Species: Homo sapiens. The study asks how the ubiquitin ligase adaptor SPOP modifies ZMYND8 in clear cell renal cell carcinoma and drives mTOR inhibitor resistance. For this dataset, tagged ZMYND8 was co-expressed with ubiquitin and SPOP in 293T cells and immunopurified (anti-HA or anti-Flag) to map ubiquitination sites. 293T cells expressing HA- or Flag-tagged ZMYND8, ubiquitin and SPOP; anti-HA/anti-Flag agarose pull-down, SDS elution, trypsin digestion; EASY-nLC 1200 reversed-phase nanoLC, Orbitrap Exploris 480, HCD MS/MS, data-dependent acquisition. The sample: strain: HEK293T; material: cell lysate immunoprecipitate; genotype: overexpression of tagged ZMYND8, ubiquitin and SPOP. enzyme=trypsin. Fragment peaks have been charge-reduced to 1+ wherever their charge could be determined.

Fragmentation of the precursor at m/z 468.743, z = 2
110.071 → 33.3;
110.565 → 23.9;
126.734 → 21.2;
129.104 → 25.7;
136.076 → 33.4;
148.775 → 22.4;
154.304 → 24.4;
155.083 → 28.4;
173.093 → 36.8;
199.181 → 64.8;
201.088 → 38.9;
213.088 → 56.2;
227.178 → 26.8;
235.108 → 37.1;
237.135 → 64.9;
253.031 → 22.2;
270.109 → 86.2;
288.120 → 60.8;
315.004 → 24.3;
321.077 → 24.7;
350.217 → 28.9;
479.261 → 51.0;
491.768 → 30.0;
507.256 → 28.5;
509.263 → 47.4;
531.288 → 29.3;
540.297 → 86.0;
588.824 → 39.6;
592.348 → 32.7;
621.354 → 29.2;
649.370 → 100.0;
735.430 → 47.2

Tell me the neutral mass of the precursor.
It is 935.471 Da, since (m/z − 1.00728) × 2 gives that value.

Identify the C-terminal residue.
Residue: glycine (G).

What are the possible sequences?
VHIEIGPDG [near certain, 99%]

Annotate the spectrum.
Imm-H at 110.071, b2 at 237.135, y3-H2O at 270.109, y3 at 288.120, b3 at 350.217, b4 at 479.261, b5 at 592.348, b6 at 649.370